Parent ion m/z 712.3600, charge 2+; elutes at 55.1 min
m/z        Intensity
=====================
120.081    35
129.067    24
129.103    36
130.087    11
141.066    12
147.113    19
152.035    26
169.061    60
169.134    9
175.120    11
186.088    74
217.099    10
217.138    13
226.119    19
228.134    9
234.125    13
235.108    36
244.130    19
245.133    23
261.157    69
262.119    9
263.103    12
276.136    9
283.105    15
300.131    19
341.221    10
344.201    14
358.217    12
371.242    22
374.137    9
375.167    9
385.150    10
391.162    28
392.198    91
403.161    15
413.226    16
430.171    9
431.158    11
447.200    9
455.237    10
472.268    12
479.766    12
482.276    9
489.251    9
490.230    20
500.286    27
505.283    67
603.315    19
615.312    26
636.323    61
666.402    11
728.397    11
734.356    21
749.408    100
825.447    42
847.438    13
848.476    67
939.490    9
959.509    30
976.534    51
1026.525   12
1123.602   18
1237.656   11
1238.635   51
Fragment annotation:
  147.113 y1 +K
  261.157 y2 +N
  392.198 y3 +M
  505.283 y4 +I
  636.323 y5 +M
  749.408 y6 +L
  848.476 y7 +V
  976.534 y8 +Q
  1123.602 y9 +F
  1238.635 y10 +N[+0.9840]
  186.088 b2 +GQ
  129.103 y1-H2O
  130.087 y1-NH3
  244.130 y2-NH3
  375.167 y3-NH3
  959.509 y8-NH3
  169.061 b2-NH3
  283.105 b3-H2O
  430.171 b4-H2O
  431.158 b4-NH3
  217.138 int(LM-CO)
  228.134 int(QV)
  235.108 int(N[+0.9840]F-CO)
  245.133 int(LM)
  263.103 int(N[+0.9840]F)
  276.136 int(FQ)
  341.221 int(QVL)
  344.201 int(VLM)
  358.217 int(LMI)
  391.162 int(QN[+0.9840]F)
  490.230 int(N[+0.9840]FQV)
  120.081 imm(F)
Call: GQN[+0.9840]FQVLMIMNK 0.65; GQNFQVLMIMNK isolated at M+1 0.25
The extra dalton could be deamidation or an isotope peak.
Precursor neutral mass: 1422.705 Da

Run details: Origin (species): Homo sapiens. The digesting enzyme was trypsin. Fragment ions were generated by HCD.